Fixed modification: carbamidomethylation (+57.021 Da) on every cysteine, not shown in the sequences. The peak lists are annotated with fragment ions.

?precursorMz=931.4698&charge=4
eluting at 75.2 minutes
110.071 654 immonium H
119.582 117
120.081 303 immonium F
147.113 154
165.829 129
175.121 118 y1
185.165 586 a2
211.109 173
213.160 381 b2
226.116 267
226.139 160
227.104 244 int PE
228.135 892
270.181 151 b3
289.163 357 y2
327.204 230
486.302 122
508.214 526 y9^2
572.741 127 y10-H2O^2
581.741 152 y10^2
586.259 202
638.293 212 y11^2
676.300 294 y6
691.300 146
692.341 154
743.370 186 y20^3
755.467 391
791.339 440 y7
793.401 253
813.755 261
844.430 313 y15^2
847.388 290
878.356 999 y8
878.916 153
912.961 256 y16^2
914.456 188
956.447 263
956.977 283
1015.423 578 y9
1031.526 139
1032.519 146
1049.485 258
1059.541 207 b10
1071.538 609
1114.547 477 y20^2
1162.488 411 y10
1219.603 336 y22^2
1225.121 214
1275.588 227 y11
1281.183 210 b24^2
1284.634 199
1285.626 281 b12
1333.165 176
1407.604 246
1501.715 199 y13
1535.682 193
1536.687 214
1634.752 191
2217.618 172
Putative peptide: VLGPFCGEKAPEPISTQSHSVLILFHSDNSGENR, probable
PTMs: only the fixed ones
Molecular formula: C162H252N46O53S
Calculated mass: 3721.8159 Da
Mass error: +9.2 ppm
Matched intensity: 55%
Bonds covered: 16 of 33
Protein match: Mannan-binding lectin serine protease 1 (MASP1, P48740)
Residues: 255-288
Species: Homo sapiens
Residues whose order the peaks leave open: V1-L2, P4-A10, P11-E12, P13-I14, S15-S18, S20-V21, N29-E32

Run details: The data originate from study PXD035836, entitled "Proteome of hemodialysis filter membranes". Species sampled: Homo sapiens. Sample conditions: material: hemodialysis membrane eluate; clinical group: end stage renal disease; treatment: hemodialysis; extract: chaotropic buffer elution; time: day 5; method: Orbitrap Exploris 480 with FAIMS. Digestion: trypsin. Precursor fragmentation: HCD.